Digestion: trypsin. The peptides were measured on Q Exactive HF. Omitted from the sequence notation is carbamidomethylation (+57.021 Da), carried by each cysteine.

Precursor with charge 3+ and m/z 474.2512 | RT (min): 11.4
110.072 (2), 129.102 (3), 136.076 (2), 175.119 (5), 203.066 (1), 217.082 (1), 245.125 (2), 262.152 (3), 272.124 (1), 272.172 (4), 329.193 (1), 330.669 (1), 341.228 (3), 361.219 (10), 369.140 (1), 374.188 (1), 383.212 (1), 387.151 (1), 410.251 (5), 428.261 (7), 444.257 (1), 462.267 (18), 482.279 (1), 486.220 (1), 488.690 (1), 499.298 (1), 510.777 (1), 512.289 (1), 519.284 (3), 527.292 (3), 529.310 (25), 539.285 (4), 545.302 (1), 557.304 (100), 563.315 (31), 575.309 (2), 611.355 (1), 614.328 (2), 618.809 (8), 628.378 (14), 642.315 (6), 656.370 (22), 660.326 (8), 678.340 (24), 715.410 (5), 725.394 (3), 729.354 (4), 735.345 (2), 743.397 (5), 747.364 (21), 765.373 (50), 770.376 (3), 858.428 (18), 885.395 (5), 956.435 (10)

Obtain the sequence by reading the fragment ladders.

Precursor (3+) at m/z 474.2512: neutral mass 1419.732 Da.

The y series goes from the C-terminus, and its starting value is water plus a proton (19.018):
y1 175.119: +156.101 = R
y2 262.152: +87.033 = S
y3 361.219: +99.067 = V
y4 462.267: +101.048 = T
y5 563.315: +101.048 = T
y6 678.340: +115.025 = D
y7 765.373: +87.033 = S
Interval from the last y ion to the full peptide (MH+): 655.37 = an unresolved gap

Reading the b ions from the N-terminus, with a proton (1.007) as the start:
b ion 341.228: +340.221 = an unresolved gap
b ion 428.261: +87.033 = S
b ion 557.304: +129.043 = E
b ion 656.370: +99.066 = V
b ion 743.397: +87.027 = S
b ion 858.428: +115.031 = D

These steps get as far as <gap 340.221>SEVSDTTVSR, leaving the gaps open.

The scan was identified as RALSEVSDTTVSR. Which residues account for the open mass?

Gap 340.221 -> RAL (340.222)
The peptide's calculated mass is 1419.732 Da.

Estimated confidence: confident
Identified fragments:
175.12 y1
203.07 SD internal
217.08 SE internal
245.13 y2-NH3
262.15 y2
330.67 y6-H2O^2+
341.23 b3
361.22 y3
374.19 y7-H2O^2+
410.25 b4-H2O
428.26 b4
444.26 y4-H2O
462.27 y4
529.31 a5
545.30 y5-H2O
557.30 b5
563.32 y5
628.38 a6
656.37 b6
660.33 y6-H2O
678.34 y6
715.41 a7
725.39 b7-H2O
743.40 b7
747.36 y7-H2O
765.37 y7
858.43 b8